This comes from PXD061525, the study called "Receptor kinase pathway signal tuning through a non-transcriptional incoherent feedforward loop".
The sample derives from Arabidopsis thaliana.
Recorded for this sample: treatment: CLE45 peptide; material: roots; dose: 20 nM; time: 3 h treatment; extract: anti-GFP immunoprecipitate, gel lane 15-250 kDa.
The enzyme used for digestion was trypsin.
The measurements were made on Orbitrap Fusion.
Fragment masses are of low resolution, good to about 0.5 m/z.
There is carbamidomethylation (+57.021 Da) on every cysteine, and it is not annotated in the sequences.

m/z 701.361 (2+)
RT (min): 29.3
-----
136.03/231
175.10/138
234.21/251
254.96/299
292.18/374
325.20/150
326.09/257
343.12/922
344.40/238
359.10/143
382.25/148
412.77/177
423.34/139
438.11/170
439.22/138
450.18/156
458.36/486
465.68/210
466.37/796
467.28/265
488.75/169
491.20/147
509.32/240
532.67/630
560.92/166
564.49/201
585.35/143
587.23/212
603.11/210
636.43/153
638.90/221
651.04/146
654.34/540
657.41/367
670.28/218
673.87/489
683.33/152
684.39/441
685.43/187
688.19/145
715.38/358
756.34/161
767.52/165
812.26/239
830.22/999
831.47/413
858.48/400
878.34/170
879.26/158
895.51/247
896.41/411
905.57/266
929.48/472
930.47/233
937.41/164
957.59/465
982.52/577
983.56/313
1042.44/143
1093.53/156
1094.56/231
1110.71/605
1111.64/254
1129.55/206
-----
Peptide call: YQQSQISTPPPR - high, 99%
Calculated mass: 1400.7048 Da; Cleavages seen: 7 of 11
Peak annotations: {"y1": 175.10, "b2": 292.18, "y4": 466.37, "y4 13C": 467.28, "y6-H2O": 636.43, "y6": 654.34, "y7": 767.52, "y8": 895.51, "y9": 982.52, "y9 13C": 983.56, "y10-NH3": 1093.53, "y10": 1110.71, "y10 13C": 1111.64}